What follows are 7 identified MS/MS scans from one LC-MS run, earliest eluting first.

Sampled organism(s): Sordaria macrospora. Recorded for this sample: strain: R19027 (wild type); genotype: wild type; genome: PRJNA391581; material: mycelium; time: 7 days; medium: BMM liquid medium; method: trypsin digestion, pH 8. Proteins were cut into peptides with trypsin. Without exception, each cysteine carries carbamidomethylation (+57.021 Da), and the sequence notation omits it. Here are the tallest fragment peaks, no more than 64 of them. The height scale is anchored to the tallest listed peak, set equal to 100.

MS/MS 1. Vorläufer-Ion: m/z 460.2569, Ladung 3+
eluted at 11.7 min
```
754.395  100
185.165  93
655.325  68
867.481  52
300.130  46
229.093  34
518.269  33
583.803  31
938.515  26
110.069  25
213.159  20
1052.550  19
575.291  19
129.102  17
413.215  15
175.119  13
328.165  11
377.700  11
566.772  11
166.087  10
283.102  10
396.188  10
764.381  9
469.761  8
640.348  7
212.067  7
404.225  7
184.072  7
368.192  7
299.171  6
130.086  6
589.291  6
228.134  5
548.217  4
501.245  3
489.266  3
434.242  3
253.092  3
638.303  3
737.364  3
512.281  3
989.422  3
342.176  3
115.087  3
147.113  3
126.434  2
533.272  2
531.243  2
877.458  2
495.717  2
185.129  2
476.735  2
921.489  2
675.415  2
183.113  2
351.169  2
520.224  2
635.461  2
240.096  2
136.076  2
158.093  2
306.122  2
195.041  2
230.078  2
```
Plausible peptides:
1. VINNAIVHNTQR, confident
Fragment annotation:
| m/z | ion |
|---|---|
| 110.069 | imm(H) |
| 158.093 | y(1)-NH3 |
| 175.119 | y(1) |
| 185.129 | AI internal |
| 185.165 | a(2) |
| 213.159 | b(2) |
| 228.134 | IN internal |
| 229.093 | NN internal |
| 299.171 | NAI internal |
| 300.130 | NNA internal |
| 328.165 | y(5)^2 |
| 342.176 | INN internal |
| 377.700 | y(6)^2 |
| 404.225 | y(3) |
| 413.215 | INNA internal |
| 434.242 | y(7)^2 |
| 469.761 | y(8)^2 |
| 501.245 | y(4)-NH3 |
| 512.281 | b(5) |
| 518.269 | y(4) |
| 575.291 | y(10)-NH3^2 |
| 583.803 | y(10)^2 |
| 638.303 | y(5)-NH3 |
| 640.348 | y(11)^2 |
| 655.325 | y(5) |
| 737.364 | y(6)-NH3 |
| 754.395 | y(6) |
| 867.481 | y(7) |
| 921.489 | y(8)-NH3 |
| 938.515 | y(8) |
| 1052.550 | y(9) |

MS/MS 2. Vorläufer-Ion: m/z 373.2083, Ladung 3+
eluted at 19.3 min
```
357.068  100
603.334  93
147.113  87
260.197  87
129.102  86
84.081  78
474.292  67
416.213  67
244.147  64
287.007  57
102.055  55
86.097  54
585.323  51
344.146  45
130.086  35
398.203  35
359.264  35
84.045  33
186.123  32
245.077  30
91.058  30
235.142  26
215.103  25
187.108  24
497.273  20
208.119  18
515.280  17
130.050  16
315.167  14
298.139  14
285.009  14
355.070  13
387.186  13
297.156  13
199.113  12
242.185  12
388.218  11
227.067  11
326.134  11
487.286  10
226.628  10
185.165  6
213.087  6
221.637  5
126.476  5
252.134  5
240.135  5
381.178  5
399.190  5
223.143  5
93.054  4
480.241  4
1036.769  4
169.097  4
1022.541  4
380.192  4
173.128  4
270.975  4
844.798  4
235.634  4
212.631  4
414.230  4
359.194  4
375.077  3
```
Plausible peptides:
1. GKETVEDVLK, confident
Fragment annotation:
| m/z | ion |
|---|---|
| 84.045 | imm(E-H2O) |
| 84.081 | imm(K-NH3) |
| 86.097 | imm(L/I) |
| 102.055 | imm(E) |
| 129.102 | y(1)-H2O |
| 130.086 | y(1)-NH3 |
| 147.113 | y(1) |
| 169.097 | b(2)-NH3 |
| 186.123 | b(2) |
| 187.108 | DV-CO internal |
| 215.103 | DV internal |
| 227.067 | ED-H2O internal |
| 242.185 | y(2)-H2O |
| 245.077 | ED internal |
| 260.197 | y(2) |
| 297.156 | b(3)-H2O |
| 298.139 | b(3)-NH3 |
| 315.167 | b(3) |
| 326.134 | VED-H2O internal |
| 344.146 | VED internal |
| 359.194 | KET internal |
| 359.264 | y(3) |
| 388.218 | a(4) |
| 398.203 | b(4)-H2O |
| 399.190 | b(4)-NH3 |
| 416.213 | b(4) |
| 474.292 | y(4) |
| 487.286 | a(5) |
| 497.273 | b(5)-H2O |
| 515.280 | b(5) |
| 585.323 | y(5)-H2O |
| 603.334 | y(5) |

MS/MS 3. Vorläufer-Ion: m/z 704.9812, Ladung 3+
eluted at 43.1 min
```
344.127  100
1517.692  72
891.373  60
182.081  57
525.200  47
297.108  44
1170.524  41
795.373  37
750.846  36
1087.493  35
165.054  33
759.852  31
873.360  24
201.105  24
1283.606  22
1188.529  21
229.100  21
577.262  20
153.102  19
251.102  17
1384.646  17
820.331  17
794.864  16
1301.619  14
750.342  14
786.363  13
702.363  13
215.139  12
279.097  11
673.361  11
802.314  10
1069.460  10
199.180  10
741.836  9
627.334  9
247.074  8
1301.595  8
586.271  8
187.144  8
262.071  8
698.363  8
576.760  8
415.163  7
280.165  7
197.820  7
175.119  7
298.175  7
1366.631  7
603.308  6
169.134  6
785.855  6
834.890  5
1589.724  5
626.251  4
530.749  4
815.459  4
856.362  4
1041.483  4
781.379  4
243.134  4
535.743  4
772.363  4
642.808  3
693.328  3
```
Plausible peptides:
1. ENSTGHGHAPVTLTDAPMDY, confident
Fragment annotation:
| m/z | ion |
|---|---|
| 182.081 | y(1) |
| 187.144 | TL-CO internal |
| 201.105 | PM-CO internal |
| 215.139 | TL internal |
| 229.100 | PM internal |
| 247.074 | MD internal |
| 279.097 | y(2)-H2O |
| 280.165 | PVT-H2O internal |
| 297.108 | y(2) |
| 298.175 | PVT internal |
| 344.127 | PMD internal |
| 415.163 | DAPM internal |
| 525.200 | y(4) |
| 626.251 | b(6) |
| 627.334 | PVTLTD internal |
| 693.328 | b(14)-NH3^2 |
| 750.342 | b(15)-H2O^2 |
| 786.363 | b(16)-NH3^2 |
| 794.864 | b(16)^2 |
| 802.314 | b(8)-H2O |
| 820.331 | b(8) |
| 834.890 | b(17)-NH3^2 |
| 873.360 | b(9)-H2O |
| 891.373 | b(9) |
| 1087.493 | b(11) |
| 1170.524 | b(12)-H2O |
| 1188.529 | b(12) |
| 1283.606 | b(13)-H2O |
| 1301.619 | b(13) |
| 1384.646 | b(14)-H2O |
| 1517.692 | b(15) |

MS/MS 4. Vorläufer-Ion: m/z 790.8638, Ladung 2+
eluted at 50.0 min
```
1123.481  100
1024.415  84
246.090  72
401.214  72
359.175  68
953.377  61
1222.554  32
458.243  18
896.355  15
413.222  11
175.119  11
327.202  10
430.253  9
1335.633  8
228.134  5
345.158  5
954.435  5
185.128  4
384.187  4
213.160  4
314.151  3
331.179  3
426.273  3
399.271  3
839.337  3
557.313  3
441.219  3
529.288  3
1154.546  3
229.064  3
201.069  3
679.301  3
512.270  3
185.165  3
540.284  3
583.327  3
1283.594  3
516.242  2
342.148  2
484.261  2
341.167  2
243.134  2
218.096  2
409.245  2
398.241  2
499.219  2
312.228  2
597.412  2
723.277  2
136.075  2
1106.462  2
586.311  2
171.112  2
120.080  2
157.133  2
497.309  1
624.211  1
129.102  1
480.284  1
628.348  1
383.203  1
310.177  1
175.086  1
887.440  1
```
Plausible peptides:
1. MNLVVAGGCYDPER, confident
Fragment annotation:
| m/z | ion |
|---|---|
| 136.075 | imm(Y) |
| 171.112 | VA internal |
| 175.119 | y(1) |
| 185.165 | LV-CO internal |
| 213.160 | LV internal |
| 218.096 | a(2) |
| 228.134 | NL internal |
| 229.064 | b(2)-NH3 |
| 246.090 | b(2) |
| 312.228 | LVV internal |
| 327.202 | NLV internal |
| 331.179 | a(3) |
| 341.167 | b(3)-H2O |
| 342.148 | b(3)-NH3 |
| 359.175 | b(3) |
| 383.203 | y(3)-H2O |
| 384.187 | y(3)-NH3 |
| 401.214 | y(3) |
| 426.273 | NLVV internal |
| 441.219 | b(4)-NH3 |
| 458.243 | b(4) |
| 499.219 | y(4)-NH3 |
| 516.242 | y(4) |
| 540.284 | b(5)-NH3 |
| 557.313 | b(5) |
| 628.348 | b(6) |
| 679.301 | y(5) |
| 839.337 | y(6) |
| 896.355 | y(7) |
| 953.377 | y(8) |
| 1024.415 | y(9) |
| 1106.462 | y(10)-NH3 |
| 1123.481 | y(10) |
| 1222.554 | y(11) |
| 1335.633 | y(12) |

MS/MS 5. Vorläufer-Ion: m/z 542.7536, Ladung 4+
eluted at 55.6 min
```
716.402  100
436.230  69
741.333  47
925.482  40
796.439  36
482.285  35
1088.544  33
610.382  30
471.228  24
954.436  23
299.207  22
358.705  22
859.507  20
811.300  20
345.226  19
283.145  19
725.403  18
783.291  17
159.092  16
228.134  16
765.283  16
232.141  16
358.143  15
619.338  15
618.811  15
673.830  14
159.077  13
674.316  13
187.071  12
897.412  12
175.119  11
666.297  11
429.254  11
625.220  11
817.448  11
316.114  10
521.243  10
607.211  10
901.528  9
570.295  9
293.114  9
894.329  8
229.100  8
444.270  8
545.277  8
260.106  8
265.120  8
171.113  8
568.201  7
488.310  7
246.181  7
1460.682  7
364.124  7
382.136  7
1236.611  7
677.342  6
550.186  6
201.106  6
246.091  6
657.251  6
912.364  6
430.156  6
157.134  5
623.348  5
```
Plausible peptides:
1. MNGEELMQFYEADKHLGR, confident
Fragment annotation:
| m/z | ion |
|---|---|
| 175.119 | y(1) |
| 232.141 | y(2) |
| 246.091 | b(2) |
| 316.114 | GEE internal |
| 345.226 | y(3) |
| 430.156 | NGEE internal |
| 482.285 | y(4) |
| 610.382 | y(5) |
| 657.251 | b(6)-NH3 |
| 673.830 | y(11)-NH3^2 |
| 725.403 | y(6) |
| 796.439 | y(7) |
| 925.482 | y(8) |
| 1088.544 | y(9) |

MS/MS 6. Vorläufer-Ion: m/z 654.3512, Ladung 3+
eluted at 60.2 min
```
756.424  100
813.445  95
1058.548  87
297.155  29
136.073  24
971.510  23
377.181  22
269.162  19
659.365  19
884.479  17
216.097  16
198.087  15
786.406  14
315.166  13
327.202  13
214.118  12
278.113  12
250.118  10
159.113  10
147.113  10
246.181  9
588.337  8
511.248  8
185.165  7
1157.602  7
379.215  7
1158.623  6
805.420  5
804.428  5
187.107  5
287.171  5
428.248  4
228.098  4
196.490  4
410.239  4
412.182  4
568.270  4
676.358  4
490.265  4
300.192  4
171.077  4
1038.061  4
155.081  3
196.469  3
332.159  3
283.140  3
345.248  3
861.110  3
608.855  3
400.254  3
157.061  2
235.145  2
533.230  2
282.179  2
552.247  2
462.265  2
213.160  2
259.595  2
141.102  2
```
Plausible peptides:
1. GASVIVNYVSSAGPANEVVK, confident
Fragment annotation:
| m/z | ion |
|---|---|
| 147.113 | y(1) |
| 155.081 | GP internal |
| 159.113 | SV-CO internal |
| 185.165 | VI-CO internal |
| 187.107 | SV internal |
| 198.087 | b(3)-H2O |
| 213.160 | VI internal |
| 214.118 | VN internal |
| 216.097 | b(3) |
| 246.181 | y(2) |
| 250.118 | NY-CO internal |
| 278.113 | NY internal |
| 282.179 | SVI-H2O internal |
| 283.140 | PAN internal |
| 287.171 | a(4) |
| 297.155 | b(4)-H2O |
| 300.192 | SVI internal |
| 315.166 | b(4) |
| 327.202 | IVN internal |
| 345.248 | y(3) |
| 377.181 | VNY internal |
| 400.254 | a(5) |
| 410.239 | b(5)-H2O |
| 412.182 | PANE internal |
| 428.248 | b(5) |
| 490.265 | IVNY internal |
| 511.248 | PANEV internal |
| 588.337 | y(5) |
| 659.365 | y(6) |
| 756.424 | y(7) |
| 786.406 | b(8)-H2O |
| 804.428 | b(8) |
| 813.445 | y(8) |
| 884.479 | y(9) |
| 971.510 | y(10) |
| 1058.548 | y(11) |
| 1157.602 | y(12) |

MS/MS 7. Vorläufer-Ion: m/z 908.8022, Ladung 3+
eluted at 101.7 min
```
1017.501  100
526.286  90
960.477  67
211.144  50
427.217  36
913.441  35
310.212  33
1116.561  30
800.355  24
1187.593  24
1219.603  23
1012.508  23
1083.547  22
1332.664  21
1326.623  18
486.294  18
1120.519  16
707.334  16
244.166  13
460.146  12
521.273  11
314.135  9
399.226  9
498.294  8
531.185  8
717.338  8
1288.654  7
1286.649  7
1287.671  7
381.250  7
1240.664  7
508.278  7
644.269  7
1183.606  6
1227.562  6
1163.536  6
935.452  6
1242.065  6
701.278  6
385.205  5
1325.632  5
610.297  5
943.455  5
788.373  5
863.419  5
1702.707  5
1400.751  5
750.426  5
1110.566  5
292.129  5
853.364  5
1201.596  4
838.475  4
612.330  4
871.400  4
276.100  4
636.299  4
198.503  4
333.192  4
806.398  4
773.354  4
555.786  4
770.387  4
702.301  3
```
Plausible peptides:
1. TDPLVPCSDALGVIVAVGPGVADSTWK, confident
Fragment annotation:
| m/z | ion |
|---|---|
| 211.144 | PL internal |
| 310.212 | PLV internal |
| 314.135 | b(3) |
| 333.192 | y(2) |
| 399.226 | a(4) |
| 427.217 | b(4) |
| 460.146 | PCSD internal |
| 498.294 | a(5) |
| 508.278 | b(5)-H2O |
| 521.273 | y(4) |
| 526.286 | b(5) |
| 531.185 | PCSDA internal |
| 636.299 | y(5) |
| 644.269 | PCSDAL internal |
| 707.334 | y(6) |
| 806.398 | y(7) |
| 863.419 | y(8) |
| 943.455 | y(9)-NH3 |
| 960.477 | y(9) |
| 1017.501 | y(10) |
| 1116.561 | y(11) |
| 1187.593 | y(12) |
| 1286.649 | y(13) |
| 1325.632 | b(13) |